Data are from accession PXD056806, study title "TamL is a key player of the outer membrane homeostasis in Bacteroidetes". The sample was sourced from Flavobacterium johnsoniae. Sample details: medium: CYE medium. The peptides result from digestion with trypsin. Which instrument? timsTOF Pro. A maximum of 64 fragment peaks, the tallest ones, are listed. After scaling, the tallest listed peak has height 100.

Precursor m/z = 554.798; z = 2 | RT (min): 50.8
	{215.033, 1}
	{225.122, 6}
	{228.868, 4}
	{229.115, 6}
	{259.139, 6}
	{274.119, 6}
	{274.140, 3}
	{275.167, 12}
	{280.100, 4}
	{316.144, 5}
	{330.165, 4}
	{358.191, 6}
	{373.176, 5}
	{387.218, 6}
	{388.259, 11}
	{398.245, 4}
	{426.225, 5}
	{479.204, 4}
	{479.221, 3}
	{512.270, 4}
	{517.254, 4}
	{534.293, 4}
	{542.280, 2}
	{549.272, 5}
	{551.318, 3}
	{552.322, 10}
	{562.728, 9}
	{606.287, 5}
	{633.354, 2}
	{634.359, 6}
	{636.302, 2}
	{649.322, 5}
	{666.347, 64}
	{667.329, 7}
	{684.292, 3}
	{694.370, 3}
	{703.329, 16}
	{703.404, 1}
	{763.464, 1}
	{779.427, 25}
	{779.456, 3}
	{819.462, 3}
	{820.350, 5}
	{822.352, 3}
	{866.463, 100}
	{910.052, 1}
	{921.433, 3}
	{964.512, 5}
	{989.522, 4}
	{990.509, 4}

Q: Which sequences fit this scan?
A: EISIDYIQK, probability 0.99

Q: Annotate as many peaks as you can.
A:
ion	m/z
b2-18	225.122
y2	275.167
b3	330.165
y3	388.259
y4-17	534.293
y4	551.318
y5-17	649.322
y5	666.347
b6-18	703.329
y6	779.427
y7	866.463

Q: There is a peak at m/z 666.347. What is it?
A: That's y5 at m/z 666.347, in other words the last 5 residues (DYIQK), charge 1+.

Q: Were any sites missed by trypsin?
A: There are none.